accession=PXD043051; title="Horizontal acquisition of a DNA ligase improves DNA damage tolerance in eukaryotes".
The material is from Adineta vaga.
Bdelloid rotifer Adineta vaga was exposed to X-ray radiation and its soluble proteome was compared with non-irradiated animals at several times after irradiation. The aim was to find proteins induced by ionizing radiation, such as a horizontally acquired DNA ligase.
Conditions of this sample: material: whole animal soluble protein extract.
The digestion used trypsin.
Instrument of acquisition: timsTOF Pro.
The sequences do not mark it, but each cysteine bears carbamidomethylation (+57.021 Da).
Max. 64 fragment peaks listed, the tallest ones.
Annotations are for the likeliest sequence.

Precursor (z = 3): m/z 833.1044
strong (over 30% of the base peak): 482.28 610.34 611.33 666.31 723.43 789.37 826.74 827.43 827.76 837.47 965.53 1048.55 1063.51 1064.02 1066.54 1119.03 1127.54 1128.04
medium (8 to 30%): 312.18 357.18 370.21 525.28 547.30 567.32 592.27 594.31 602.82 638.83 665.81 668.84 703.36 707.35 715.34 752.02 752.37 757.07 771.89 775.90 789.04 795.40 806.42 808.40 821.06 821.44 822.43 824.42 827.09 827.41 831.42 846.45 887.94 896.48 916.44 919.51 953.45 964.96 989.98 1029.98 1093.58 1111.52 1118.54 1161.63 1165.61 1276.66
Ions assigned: 827.43 = precursor-17^3 | 837.47 = y7 | 610.34 = y5 | 611.33 = y10^2 | 723.43 = y6 | 482.28 = y4 | 965.53 = y8 | 1048.55 = b9 | 806.42 = b7 | 707.35 = b6 | 547.30 = y9^2 | 312.18 = y2 | 827.09 = precursor-18^3 | 919.51 = b8 | 1276.66 = b11 | 668.84 = y11^2 | 357.18 = b3 | 887.94 = b15^2 | 846.45 = y14^2 | 1093.58 = y9 | 1161.63 = b10 | 757.07 = y19^3 | 602.82 = y10-17^2 | 638.83 = b11^2
Candidate peptides:
1. IDQVNHVLELDQQQNIQGLHR (0.99)
Chemical formula: C106H173N35O35; Precursor mass error: +3.2 ppm; Matched intensity: 41%; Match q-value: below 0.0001; Neutral mass: 2496.291 Da
Another precursor seems to contribute: LQQFFNHHMFVLEQEEYKK [z=3] - 370.21 = b3 | 567.32 = y4 | 824.42 = y6 | 953.45 = y7 | 1066.54 = y8 | 1165.61 = y9